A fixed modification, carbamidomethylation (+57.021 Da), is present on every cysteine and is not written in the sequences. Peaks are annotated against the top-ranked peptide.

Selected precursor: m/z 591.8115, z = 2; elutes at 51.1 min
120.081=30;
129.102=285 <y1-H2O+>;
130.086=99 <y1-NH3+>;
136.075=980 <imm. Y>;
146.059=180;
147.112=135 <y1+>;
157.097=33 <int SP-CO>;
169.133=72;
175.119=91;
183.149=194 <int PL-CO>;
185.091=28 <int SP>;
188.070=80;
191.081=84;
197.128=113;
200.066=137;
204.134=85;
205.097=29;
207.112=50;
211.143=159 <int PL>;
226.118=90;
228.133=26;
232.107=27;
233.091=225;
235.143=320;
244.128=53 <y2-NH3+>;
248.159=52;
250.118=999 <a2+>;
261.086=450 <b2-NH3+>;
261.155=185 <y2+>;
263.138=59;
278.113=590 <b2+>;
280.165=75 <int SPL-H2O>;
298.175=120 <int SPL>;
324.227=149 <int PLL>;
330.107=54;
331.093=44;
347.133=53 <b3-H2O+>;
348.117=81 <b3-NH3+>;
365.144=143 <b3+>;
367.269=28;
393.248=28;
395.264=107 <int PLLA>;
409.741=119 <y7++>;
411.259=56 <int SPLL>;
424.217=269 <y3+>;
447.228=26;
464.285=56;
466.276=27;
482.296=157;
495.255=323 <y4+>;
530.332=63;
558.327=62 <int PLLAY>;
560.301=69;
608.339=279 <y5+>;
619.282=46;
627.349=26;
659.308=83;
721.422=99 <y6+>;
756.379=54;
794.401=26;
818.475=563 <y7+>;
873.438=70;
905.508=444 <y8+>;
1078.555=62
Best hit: NYSPLLAYNK, probability 99%
Mods: none | Elemental formula: C55H83N13O16 | Mass error: +0.3 ppm | Bond coverage: 8 of 9 | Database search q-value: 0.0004 | Protein: Suppressor protein MPT5 (MPT5, P39016) | Position in protein: 530-539 | Species: Saccharomyces cerevisiae | Neutral mass: 1181.608 Da | Order not shown by the fragments: N1-Y2

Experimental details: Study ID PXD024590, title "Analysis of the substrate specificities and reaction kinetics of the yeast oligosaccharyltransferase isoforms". Sample: Saccharomyces cerevisiae. Sample details: strain: BY4742 derivative; material: purified oligosaccharyltransferase complex; genotype: OST3 complex only (ost6 deletion, OST3 overexpression, OST4-1D4 tag); extract: tryptic peptides, EndoH deglycosylated. Cleaved with trypsin. Instrument = Q Exactive; fragmentation = HCD.